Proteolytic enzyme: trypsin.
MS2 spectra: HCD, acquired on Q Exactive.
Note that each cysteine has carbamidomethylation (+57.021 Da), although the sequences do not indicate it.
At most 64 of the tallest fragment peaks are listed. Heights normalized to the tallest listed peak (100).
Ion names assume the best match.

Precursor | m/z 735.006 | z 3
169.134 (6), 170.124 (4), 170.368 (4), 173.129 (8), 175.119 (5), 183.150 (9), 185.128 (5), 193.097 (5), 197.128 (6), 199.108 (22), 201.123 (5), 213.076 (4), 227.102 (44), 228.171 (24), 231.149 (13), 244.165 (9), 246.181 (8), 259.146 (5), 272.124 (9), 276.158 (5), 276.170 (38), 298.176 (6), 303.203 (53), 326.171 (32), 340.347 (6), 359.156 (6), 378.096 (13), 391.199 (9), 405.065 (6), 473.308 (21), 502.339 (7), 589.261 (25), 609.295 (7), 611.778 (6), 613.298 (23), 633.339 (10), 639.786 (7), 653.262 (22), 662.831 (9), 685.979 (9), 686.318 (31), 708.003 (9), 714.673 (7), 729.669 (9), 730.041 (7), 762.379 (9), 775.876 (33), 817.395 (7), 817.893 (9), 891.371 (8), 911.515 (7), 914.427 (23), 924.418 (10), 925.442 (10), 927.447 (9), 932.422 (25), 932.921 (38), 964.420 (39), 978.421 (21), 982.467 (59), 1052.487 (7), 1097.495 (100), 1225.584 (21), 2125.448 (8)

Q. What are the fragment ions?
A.
| m/z | ion |
|---|---|
| 199.108 | PE-CO internal |
| 227.102 | PE internal |
| 228.171 | y2-H2O |
| 246.181 | y2 |
| 259.146 | b2-NH3 |
| 276.170 | b2 |
| 303.203 | y3 |
| 326.171 | PEV internal |
| 359.156 | KDD internal |
| 378.096 | DDM(+15.99) internal |
| 391.199 | b3 |
| 473.308 | y5 |
| 589.261 | b5-CH4SO |
| 613.298 | y11^2 |
| 633.339 | y6 |
| 639.786 | b11^2 |
| 653.262 | b5 |
| 662.831 | y12^2 |
| 685.979 | y18^3 |
| 686.318 | b6-CH4SO |
| 762.379 | y7 |
| 775.876 | y14^2 |
| 914.427 | b8-CH4SO |
| 925.442 | y8 |
| 932.422 | y17-CH4SO^2 |
| 932.921 | y17-CH4SO^2+i |
| 964.420 | y17^2 |
| 978.421 | b8 |
| 982.467 | y9 |
| 1097.495 | y10 |
| 1225.584 | y11 |

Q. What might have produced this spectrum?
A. FKDDM(+15.99)PEVKN(+0.98)GYECGIGVK, probability 99%